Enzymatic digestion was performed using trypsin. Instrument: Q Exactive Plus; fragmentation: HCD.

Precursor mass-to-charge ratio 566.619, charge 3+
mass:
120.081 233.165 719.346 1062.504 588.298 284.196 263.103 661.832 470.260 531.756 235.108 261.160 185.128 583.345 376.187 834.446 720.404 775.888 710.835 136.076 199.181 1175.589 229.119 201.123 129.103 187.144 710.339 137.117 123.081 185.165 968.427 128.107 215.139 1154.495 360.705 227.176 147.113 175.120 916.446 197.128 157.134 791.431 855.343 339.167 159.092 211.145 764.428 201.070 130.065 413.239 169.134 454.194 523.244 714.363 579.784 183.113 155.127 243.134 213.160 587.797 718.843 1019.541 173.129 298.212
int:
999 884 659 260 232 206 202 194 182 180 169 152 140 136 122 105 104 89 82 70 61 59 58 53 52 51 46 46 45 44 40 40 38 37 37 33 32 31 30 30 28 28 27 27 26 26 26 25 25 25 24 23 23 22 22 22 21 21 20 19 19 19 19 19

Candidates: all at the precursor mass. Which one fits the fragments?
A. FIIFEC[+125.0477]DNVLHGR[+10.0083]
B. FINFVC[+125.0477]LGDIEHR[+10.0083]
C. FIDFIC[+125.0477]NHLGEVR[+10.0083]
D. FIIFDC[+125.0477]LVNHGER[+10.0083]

C

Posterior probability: 0.99
Annotated peaks:
imm. F	120.081
y1	185.128
internal ID-28	201.123
internal ID	229.119
a2	233.165
internal DF-28	235.108
b2	261.160
internal DF	263.103
y2	284.196
y6^2+	360.705
b3	376.187
y3	413.239
y4	470.260
y8-17^2+	523.244
y8^2+	531.756
y9-17^2+	579.784
y5	583.345
y9^2+	588.298
y10^2+	661.832
y11-18^2+	710.339
y11-17^2+	710.835
y11^2+	719.346
y6	720.404
y12^2+	775.888
y7	834.446
y8	1062.504
y9	1175.589